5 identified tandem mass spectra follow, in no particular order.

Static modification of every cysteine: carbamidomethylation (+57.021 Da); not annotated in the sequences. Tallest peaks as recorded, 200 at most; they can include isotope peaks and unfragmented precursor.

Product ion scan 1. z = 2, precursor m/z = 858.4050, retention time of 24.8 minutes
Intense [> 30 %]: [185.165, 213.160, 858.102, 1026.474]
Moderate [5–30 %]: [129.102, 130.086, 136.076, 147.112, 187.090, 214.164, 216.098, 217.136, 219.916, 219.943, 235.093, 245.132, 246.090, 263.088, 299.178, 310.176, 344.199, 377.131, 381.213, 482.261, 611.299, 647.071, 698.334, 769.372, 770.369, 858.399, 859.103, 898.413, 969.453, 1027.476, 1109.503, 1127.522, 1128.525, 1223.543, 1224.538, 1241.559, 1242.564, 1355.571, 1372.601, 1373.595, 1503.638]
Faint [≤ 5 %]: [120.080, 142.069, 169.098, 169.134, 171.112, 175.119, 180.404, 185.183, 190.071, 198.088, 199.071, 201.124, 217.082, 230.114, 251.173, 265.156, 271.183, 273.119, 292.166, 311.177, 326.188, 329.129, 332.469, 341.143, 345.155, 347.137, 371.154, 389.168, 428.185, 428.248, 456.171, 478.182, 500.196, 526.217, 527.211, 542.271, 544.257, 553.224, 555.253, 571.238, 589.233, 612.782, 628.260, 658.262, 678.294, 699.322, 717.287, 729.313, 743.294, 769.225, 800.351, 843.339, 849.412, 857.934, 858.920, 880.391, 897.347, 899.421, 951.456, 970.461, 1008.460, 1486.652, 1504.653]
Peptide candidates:
1. VLMMNTGAEASETAYK 0.99
Peak assignments:
- b2, 213.160
- a2, 185.165
- y10, 1026.474
- b3, 344.199
- y7, 769.372
- y11, 1127.522
- y12, 1241.559
- y4, 482.261
- y6, 698.334
- y8, 898.413
- y13, 1372.601
- y2, 310.176
- y9, 969.453
- parent^2, 858.399
- int MM-CO, 235.093
- y12-NH3, 1224.538
- y10 iso1, 1027.476
- y1, 147.112
- int MM, 263.088
- y12 iso1, 1242.564
- y3, 381.213
- y11 iso1, 1128.525
- int NT, 216.098
- imm. Y, 136.076
- y1-H2O, 129.102
- int MN, 246.090
- y14, 1503.638
- int MMN, 377.131
- y13 iso1, 1373.595
- int LM, 245.132
- y1-NH3, 130.086
- y13-NH3, 1355.571
- int LM-CO, 217.136
- y5, 611.299
- b2 iso1, 214.164
- y12-H2O, 1223.543
- y7 iso1, 770.369
- y11-H2O, 1109.503
- y14 iso1, 1504.653
- int MNT, 347.137
- y10-H2O, 1008.460
- y9 iso1, 970.461
- y8 iso1, 899.421
- y2-H2O, 292.166
- int ASET, 389.168
- b3-H2O, 326.188
- int NT-H2O, 198.088
- y13-NH3^2, 678.294
- int MNT-H2O, 329.129
- int NTG, 273.119
- y15-NH3^2, 800.351
- int TGA, 230.114
- y11-H2O^2, 555.253
- int SE, 217.082
- y2 iso1, 311.177
- int SE-H2O, 199.071

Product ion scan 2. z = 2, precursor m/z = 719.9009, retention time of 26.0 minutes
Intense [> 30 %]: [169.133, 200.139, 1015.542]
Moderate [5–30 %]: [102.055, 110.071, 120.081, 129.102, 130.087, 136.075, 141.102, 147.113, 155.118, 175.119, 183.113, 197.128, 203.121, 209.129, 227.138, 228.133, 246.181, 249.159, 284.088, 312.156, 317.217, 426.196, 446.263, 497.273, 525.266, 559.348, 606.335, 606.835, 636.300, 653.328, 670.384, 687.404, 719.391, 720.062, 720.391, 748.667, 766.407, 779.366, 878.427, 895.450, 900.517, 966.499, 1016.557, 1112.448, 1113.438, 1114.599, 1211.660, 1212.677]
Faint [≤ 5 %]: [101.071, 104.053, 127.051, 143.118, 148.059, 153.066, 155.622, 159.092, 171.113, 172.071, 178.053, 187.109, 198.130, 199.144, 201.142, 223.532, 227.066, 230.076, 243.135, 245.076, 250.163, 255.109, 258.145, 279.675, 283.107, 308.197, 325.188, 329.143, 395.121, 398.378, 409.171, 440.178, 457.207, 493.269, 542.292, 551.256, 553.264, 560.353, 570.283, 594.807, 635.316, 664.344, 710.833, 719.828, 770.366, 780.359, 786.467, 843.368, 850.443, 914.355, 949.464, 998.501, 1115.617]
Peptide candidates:
1. NIPVDNVQIEAVK 0.99
Peak assignments:
- a2, 200.139
- y9, 1015.542
- y11, 1211.660
- y1-H2O, 129.102
- y1, 147.113
- int PVDNV, 525.266
- int PVD, 312.156
- y6, 687.404
- b6, 653.328
- b2, 228.133
- y5, 559.348
- int PVDN, 426.196
- y1-NH3, 130.087
- y4, 446.263
- y11^2, 606.335
- imm. E, 102.055
- y10, 1114.599
- b6-NH3, 636.300
- y8, 900.517
- y6-NH3, 670.384
- y3, 317.217
- y2, 246.181
- y11^2 iso1, 606.835
- int VDN, 329.143
- imm. Q, 101.071
- int DNVQ, 457.207
- y7, 786.467
- a2 iso1, 201.142
- y9-NH3, 998.501
- b3, 325.188
- y5 iso1, 560.353
- b6-H2O, 635.316

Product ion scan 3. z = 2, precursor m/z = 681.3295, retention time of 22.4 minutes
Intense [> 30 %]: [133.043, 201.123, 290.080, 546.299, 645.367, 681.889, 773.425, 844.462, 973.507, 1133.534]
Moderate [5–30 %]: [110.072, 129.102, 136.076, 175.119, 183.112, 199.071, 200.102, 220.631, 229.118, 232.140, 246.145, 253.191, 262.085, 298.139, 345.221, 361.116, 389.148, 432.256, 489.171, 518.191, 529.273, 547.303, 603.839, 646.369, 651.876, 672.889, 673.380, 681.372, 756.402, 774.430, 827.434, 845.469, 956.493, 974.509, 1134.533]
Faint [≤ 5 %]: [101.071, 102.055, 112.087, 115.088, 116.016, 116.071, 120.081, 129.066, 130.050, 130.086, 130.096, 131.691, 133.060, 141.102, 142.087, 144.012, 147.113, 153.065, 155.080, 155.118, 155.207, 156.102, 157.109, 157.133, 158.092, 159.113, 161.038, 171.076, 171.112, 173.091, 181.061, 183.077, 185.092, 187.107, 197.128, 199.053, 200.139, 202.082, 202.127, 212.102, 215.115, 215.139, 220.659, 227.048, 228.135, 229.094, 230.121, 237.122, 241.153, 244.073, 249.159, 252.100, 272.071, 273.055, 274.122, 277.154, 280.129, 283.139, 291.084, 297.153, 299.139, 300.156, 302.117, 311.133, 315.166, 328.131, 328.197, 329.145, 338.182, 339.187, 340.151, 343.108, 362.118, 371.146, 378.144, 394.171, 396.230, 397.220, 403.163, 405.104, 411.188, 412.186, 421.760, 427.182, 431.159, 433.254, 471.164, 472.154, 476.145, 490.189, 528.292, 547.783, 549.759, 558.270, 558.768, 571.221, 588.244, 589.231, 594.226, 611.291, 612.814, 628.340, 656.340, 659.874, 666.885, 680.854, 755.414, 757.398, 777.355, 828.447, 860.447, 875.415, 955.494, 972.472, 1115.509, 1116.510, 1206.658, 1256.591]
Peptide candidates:
1. DICEAQVNSLGR 0.99
Peak assignments:
- a2, 201.123
- y8, 844.462
- imm. C(cam), 133.043
- y7, 773.425
- y6, 645.367
- y5, 546.299
- int CE, 290.080
- y9, 973.507
- y10, 1133.534
- int CEA, 361.116
- int CE-CO, 262.085
- y8 iso1, 845.469
- y1, 175.119
- b2, 229.118
- y2, 232.140
- y4, 432.256
- b3, 389.148
- y9 iso1, 974.509
- y10 iso1, 1134.533
- y7-NH3, 756.402
- y7 iso1, 774.430
- y6 iso1, 646.369
- y5 iso1, 547.303
- y8-NH3, 827.434
- y5-NH3, 529.273
- b4, 518.191
- y3, 345.221
- y9-H2O iso1, 956.493
- int AQ, 200.102
- y9-H2O, 955.494
- y10-NH3, 1116.510
- y1-NH3, 158.092
- y7-H2O, 755.414
- imm. R-NH3, 112.087
- imm. E, 102.055
- a2 iso1, 202.127
- int CE-H2O, 272.071
- y7-NH3 iso1, 757.398
- int CE iso1, 291.084
- imm. Q, 101.071
- b5, 589.231
- int CEA-H2O, 343.108
- y6-NH3, 628.340
- y10-H2O^2, 558.270
- y2-NH3, 215.115
- int IC, 274.122
- int QV, 228.135
- int NS, 202.082
- b5-H2O, 571.221
- int EAQ-H2O, 311.133
- int NSL, 315.166
- int CEA iso1, 362.118
- int NSL-H2O, 297.153
- int QV-CO, 200.139
- y1-H2O, 157.109
- y5-H2O, 528.292
- y10-H2O^2 iso1, 558.768
- int LG, 171.112
- y3-NH3, 328.197
- int EAQ, 329.145
- int ICE, 403.163
- b2 iso1, 230.121

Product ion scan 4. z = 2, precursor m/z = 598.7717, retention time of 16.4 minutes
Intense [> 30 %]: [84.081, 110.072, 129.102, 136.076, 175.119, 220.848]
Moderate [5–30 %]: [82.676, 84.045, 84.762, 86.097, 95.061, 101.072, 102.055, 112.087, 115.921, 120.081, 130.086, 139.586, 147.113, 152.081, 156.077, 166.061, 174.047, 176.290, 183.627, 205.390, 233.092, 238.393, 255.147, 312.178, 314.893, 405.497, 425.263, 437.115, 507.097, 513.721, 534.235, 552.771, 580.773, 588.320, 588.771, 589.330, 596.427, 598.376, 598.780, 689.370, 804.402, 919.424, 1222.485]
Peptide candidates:
1. YNDDTYIHR 0.99
Peak assignments:
- imm. Y, 136.076
- imm. H, 110.072
- y1, 175.119
- imm. L/I, 86.097
- y5, 689.370
- y6, 804.402
- y2, 312.178
- y7, 919.424
- y3, 425.263
- imm. R-NH3, 112.087
- y4, 588.320

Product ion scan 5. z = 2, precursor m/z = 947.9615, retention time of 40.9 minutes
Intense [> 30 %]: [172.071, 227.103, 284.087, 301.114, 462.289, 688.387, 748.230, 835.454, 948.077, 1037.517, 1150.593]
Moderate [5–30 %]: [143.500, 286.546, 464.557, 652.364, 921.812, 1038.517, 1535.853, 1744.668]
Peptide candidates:
1. GNEMAEILSDFPELTTK 0.90
Peak assignments:
- y6, 688.387
- b3, 301.114
- b2, 172.071
- int PE, 227.103
- y7, 835.454
- y4, 462.289
- y9, 1037.517
- b3-NH3, 284.087
- y10, 1150.593
- y9 iso1, 1038.517

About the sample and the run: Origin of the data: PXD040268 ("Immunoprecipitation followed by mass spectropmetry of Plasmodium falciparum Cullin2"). Taxonomy: Plasmodium falciparum 3D7. Recorded for this sample: material: asexual blood-stage parasites (saponin-isolated); genotype: PfCullin-2-cDDHA knock-in (HA-tagged); treatment: bait PfCullin-2-HA; extract: anti-HA immunoprecipitate. Enzyme used for proteolysis: trypsin. The fragmentation method was HCD, and the measurements were made on Q Exactive HF.